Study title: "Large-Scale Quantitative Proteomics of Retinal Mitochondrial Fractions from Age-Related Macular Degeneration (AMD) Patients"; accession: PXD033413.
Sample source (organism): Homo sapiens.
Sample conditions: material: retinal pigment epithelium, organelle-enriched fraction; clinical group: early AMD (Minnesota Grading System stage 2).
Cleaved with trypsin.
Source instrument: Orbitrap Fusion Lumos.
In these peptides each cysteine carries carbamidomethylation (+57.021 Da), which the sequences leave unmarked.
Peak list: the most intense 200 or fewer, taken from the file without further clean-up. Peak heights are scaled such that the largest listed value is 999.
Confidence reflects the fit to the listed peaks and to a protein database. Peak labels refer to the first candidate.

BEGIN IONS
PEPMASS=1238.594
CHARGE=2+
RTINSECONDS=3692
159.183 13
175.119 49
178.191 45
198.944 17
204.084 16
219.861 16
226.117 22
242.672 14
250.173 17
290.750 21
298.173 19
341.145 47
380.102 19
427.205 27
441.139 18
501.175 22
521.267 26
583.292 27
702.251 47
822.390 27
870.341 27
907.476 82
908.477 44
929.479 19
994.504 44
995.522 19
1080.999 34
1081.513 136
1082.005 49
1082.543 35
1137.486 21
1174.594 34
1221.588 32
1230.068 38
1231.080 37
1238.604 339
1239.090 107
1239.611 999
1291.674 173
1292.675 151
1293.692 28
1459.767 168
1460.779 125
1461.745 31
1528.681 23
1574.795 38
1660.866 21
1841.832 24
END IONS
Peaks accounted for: 175.119 y1+, 427.205 y3+, 583.292 y5+, 907.476 y8+, 994.504 y9+, 1291.674 y12+, 1459.767 y14+, 1080.999 y20++, 298.173 b3-H2O+, 1230.068 p-NH3++, 1238.604 p++, 226.117 int. PQ, 341.145 int. PQD, 501.175 int. PQDC, 702.251 int. PQDCSN, 908.477 y8+ isotope, 1292.675 y12+ isotope, 1460.779 y14+ isotope
Leading candidate: TTLPQDCSNPAPLSSPLNGVHDR
Probability correct: 90%
Molecular formula: C103H166N32O37S | Theoretical neutral mass: 2475.1812 Da | Matched intensity: 43% | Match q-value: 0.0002 | Source protein: Beta-galactosidase (GLB1, P16278) | Neutral mass: 2475.173 Da